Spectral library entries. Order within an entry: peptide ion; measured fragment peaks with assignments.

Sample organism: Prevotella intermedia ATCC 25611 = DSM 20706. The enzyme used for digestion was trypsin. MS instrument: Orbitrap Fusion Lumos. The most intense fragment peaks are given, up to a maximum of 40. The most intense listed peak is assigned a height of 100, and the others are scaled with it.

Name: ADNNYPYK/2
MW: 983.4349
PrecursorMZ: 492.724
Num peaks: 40
84.080 13 immonium K-NH3
86.096 5
87.055 11 immonium N
110.071 5
115.086 14
129.102 30 y1-H2O
130.086 17 y1-NH3
136.075 19 immonium Y
141.065 42
147.112 37 y1
159.076 39 a2
175.118 4
178.245 8
187.071 26 b2
198.704 4
212.066 6
229.093 11 internal NN
230.077 8 internal DN
233.128 18 internal YP-CO
261.123 14 internal YP
292.165 4 y2-H2O
310.176 27 y2
344.120 6 internal DNN
380.120 4
389.218 8 y3-H2O
392.157 6 internal NNY
398.132 8 b4-NH3
407.229 100 y3
464.224 4
516.170 8
533.198 7
570.292 30 y4
684.333 10 y5
760.372 6
781.355 5 y6-NH3
782.359 7
798.378 37 y6
896.378 14 y7-NH3
913.405 24 y7
924.375 6
Assignment confidence: firm, 99%

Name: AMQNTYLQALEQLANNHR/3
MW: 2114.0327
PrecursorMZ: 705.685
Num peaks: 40
127.086 92
136.076 27 immonium Y
175.090 97 a2
175.119 25 y1
203.085 29 b2
216.098 14 internal NT
243.109 20 internal QN
312.178 16 y2
313.186 15 internal LQA
327.130 14
331.144 15 b3
379.161 16 internal NTY
426.221 16 y3
490.194 19
540.264 42 y4
583.308 21 y10^2
611.301 100 y5
632.323 15
638.331 14 y11-H2O^2
638.826 25 y11-NH3^2
647.337 29 y11^2
703.879 46 y12^2
724.385 67 y6
785.410 22 y13^2
802.377 16
835.417 17 y7-NH3
835.934 19 y14^2
836.433 23 y14^2 13C
852.443 78 y7
884.444 18 y15-NH3^2
892.955 30 y15^2
939.468 14
948.475 47 y16-NH3^2
964.462 15 y8-NH3
981.485 98 y8
1094.569 73 y9
1165.605 79 y10
1276.640 20 y11-NH3
1293.663 48 y11
1406.746 22 y12
Assignment confidence: firm, 99%

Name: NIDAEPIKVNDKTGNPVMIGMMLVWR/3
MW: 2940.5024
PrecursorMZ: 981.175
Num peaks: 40
129.102 14
169.133 13 internal PV-CO
175.119 12 y1
183.113 8
183.149 7
197.128 12 internal PV
200.139 83 a2
228.134 35 b2
316.114 7 internal DAE
328.169 7 internal PVM
339.239 15 internal PIK
343.161 35 b3
361.198 9 y2
414.198 19 b4
438.307 8 internal PIKV
543.241 12 b5
573.349 6 y4
667.375 10 internal PIKVND
704.391 11 y5
795.472 9
805.412 7 b15^2
835.430 11 y6
867.457 8
892.452 75 y7
1005.536 54 y8
1067.583 13
1095.573 11
1136.576 84 y9
1200.138 27 y21^2
1235.646 19 y10
1263.701 6
1332.696 100 y11
1349.681 8
1357.692 8 y24^2
1446.738 8 y12
1503.761 22 y13
1604.806 16 y14
1609.814 6 b15
1732.902 6 y15
1961.970 8 y17
Assignment confidence: firm, 99%

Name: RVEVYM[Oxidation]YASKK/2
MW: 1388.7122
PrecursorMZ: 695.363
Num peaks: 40
129.102 38 y1-H2O
130.086 4 y1-NH3
136.075 9 immonium Y
147.112 12 y1
198.124 4
216.134 16
275.207 6 y2
362.239 5 y3
385.222 5 b3
397.695 4 b6^2
398.198 5
599.816 4
619.354 7 a5
631.314 5
631.816 8
647.350 6 b5
654.357 4
654.856 7
663.363 69 prec-CH4SO^2
663.865 100 prec-CH4SO^2 13C
686.356 7 prec-H2O^2
686.857 11 prec-H2O^2 13C
730.388 4 b6-CH4SO
794.384 9 b6
839.439 5
893.453 3 b7-CH4SO
936.492 6
957.450 5 b7
964.489 11 b8-CH4SO
1000.492 4 a8
1023.526 4
1028.486 8 b8
1051.518 12 b9-CH4SO
1087.524 3 a9
1115.515 7 b9
1116.519 9 b9 13C
1179.614 6 b10-CH4SO
1180.617 6 b10-CH4SO 13C
1243.615 4 b10
1245.612 4
Assignment confidence: firm, 99%